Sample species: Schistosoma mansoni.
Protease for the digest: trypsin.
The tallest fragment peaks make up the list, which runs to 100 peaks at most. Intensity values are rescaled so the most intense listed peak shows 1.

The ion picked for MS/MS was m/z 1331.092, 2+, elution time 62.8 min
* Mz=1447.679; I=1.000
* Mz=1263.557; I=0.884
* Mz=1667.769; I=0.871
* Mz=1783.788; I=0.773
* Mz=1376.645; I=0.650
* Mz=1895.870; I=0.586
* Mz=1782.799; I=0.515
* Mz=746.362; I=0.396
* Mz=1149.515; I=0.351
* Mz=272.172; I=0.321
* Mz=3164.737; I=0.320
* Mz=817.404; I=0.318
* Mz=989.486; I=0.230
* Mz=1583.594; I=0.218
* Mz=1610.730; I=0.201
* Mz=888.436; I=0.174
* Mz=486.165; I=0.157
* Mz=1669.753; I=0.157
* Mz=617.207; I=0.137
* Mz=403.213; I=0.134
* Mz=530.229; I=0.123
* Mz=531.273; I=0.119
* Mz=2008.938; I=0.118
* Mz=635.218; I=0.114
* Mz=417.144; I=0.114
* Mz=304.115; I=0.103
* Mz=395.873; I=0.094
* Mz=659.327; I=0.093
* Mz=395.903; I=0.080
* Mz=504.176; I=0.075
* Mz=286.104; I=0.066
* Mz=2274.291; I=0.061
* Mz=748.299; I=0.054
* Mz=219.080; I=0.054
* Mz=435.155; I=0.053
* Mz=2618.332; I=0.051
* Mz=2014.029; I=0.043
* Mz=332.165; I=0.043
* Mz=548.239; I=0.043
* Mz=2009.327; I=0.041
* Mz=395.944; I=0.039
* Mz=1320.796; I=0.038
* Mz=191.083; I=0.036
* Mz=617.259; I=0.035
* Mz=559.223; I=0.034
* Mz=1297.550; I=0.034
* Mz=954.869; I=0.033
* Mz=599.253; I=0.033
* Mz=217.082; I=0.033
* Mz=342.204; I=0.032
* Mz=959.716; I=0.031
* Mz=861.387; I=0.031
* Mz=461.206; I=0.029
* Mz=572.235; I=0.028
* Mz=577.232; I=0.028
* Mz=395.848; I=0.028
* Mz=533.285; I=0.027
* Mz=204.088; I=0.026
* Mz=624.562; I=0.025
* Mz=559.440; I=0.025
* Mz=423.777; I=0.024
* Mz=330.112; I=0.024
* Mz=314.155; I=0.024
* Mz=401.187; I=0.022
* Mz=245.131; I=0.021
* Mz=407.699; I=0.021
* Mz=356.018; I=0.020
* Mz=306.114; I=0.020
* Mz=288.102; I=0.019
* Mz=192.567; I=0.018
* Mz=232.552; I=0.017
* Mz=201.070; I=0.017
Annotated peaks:
- y2, 272.172
- y3, 403.213
- y4, 531.273
- y5, 659.327
- y6, 746.362
- y7, 817.404
- y8, 888.436
- y9, 989.486
- y10, 1149.515
- y11, 1263.557
- y12, 1376.645
- y13, 1447.679
- y14, 1610.730
- y15, 1667.769
- y16, 1782.799
- y17, 1895.870
- y18, 2008.938
- b2, 219.080
- b3, 306.114
- b4, 435.155
- b2-H2O, 201.070
- b3-H2O, 288.102
- b4-H2O, 417.144
- b5-H2O, 504.176
- b6-H2O, 635.218
- b7-H2O, 748.299
- b8-H2O, 861.387
- a2, 191.083
- int SE, 217.082
- int ML, 245.131
- int SES-H2O, 286.104
- int SES, 304.115
- int SML-H2O, 314.155
- int SML, 332.165
- int LID, 342.204
- int ESML, 461.206
- y16 isotope, 1783.788
Proposed peptide: SMSESMLIDGYALNC(+57.02)TAASQQMPR
Confidence: very high
Mods: carbamidomethylation on C15; Formula: C108H177N31O39S4; Calculated monoisotopic mass: 2660.1703 Da; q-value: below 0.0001; Precursor neutral mass: 2660.169 Da